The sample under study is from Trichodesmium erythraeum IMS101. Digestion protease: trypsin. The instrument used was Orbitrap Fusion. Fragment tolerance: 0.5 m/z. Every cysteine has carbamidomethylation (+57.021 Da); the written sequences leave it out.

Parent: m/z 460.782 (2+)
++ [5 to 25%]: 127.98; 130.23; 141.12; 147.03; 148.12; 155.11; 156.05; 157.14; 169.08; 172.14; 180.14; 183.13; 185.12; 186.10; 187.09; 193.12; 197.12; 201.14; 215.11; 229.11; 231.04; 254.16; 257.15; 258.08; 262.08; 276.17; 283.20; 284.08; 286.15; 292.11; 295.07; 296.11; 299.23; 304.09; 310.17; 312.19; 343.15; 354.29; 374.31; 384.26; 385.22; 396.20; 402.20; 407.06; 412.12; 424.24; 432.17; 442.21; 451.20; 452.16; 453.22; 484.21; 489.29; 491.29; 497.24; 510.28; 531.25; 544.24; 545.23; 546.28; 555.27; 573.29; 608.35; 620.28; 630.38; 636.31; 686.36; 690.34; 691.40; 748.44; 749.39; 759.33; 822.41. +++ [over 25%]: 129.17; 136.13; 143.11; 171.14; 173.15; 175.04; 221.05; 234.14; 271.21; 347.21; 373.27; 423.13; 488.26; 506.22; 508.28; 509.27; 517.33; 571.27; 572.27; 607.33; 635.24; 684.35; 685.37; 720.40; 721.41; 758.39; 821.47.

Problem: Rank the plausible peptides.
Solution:
  VTLVGYIR	0.99

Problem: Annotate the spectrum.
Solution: {"immonium Y": 136.13, "a2": 173.15, "y1": 175.04, "b2-H2O": 183.13, "b2": 201.14, "a3": 286.15, "y3": 451.20, "y4": 508.28, "y4 iso1": 509.27, "y5": 607.33, "y5 iso1": 608.35, "y6": 720.40, "y7": 821.47, "y7 iso1": 822.41}

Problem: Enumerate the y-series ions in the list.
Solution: y1, y3, y4, y5, y6 and y7.

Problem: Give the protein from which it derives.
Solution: Carboxysome shell protein CcmK (ccmK, Q10WQ2), residues 30 to 37.

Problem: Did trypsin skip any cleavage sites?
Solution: No missed sites.